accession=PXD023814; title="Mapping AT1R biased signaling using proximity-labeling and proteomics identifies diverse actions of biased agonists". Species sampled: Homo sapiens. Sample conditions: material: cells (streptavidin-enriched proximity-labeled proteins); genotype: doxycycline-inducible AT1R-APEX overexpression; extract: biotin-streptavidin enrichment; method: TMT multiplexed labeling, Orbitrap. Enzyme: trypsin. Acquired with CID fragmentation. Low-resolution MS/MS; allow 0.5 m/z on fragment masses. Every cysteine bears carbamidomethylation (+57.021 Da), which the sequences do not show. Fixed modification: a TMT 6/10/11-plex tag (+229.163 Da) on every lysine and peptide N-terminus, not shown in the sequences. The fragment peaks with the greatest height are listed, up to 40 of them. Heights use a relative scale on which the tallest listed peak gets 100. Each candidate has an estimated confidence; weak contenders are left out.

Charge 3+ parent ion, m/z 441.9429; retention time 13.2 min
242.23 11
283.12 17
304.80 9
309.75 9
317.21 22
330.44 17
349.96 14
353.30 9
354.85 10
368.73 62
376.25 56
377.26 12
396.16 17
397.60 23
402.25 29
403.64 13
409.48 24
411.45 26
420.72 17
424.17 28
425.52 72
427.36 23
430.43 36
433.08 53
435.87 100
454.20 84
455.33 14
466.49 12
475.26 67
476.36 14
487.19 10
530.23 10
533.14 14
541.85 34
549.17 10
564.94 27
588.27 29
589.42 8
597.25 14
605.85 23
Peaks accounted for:
304.80,b4 2+
317.21,b1
368.73,b5 2+
376.25,y1
377.26,y1 iso1
425.52,b6 2+
454.20,b2
455.33,b2 iso1
475.26,y2
476.36,y2 iso1
Interpretation: SHPGQIVK (confidence 0.99)
Mods: only the fixed ones | Calculated mass: 1322.8076 Da | Explained intensity: 38% | Bonds covered: 6 of 7 | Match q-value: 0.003 | Protein match: DnaJ homolog subfamily A member 1 (DNAJA1, P31689) | Neutral mass: 1322.807 Da | Termini: one end was not made by the enzyme | Residues whose order the peaks leave open: P3-G4